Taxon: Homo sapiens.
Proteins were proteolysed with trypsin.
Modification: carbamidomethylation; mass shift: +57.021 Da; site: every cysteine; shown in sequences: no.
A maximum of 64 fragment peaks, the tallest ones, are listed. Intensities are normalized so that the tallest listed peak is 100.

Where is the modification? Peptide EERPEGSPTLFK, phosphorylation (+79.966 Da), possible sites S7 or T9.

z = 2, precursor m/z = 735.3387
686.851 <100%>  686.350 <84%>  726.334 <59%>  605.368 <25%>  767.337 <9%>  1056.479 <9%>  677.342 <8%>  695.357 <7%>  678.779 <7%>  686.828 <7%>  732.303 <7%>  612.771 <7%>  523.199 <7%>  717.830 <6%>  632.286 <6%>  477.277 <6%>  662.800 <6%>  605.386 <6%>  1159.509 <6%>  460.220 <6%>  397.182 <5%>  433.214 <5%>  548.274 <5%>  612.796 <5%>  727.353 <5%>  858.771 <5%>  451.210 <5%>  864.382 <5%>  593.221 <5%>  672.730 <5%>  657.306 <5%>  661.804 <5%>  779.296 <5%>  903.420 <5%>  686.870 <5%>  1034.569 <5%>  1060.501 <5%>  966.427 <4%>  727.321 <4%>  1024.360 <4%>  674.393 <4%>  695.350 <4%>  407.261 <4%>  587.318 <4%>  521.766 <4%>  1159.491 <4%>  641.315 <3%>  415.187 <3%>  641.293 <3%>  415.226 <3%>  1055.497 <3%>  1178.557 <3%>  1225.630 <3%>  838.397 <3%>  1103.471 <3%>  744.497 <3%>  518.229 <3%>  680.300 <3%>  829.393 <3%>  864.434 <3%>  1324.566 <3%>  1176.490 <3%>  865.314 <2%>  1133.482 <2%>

Localization to S7 is in line with y5 at 605.368 and b7 at 865.314; localization to T9 is not. S7 is the site: EERPEGS[+79.9663]PTLFK.

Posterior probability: 99%
Fragment ions: 407.261 -> y3, 605.368 -> y5, 829.393 -> y7, 1055.497 -> y9, 415.187 -> b3, 641.293 -> b5, 865.314 -> b7, 1176.490 -> b10, 674.393 -> y6-H3PO4, 661.804 -> y11-H2O²⁺, 397.182 -> b3-H2O, 680.300 -> b6-H2O, 767.337 -> b7-H3PO4, 864.382 -> b8-H3PO4, 523.199 -> b9-H2O²⁺, 686.350 -> p-H3PO4²⁺, 726.334 -> p-H2O²⁺, 686.851 -> p-H3PO4²⁺ 13C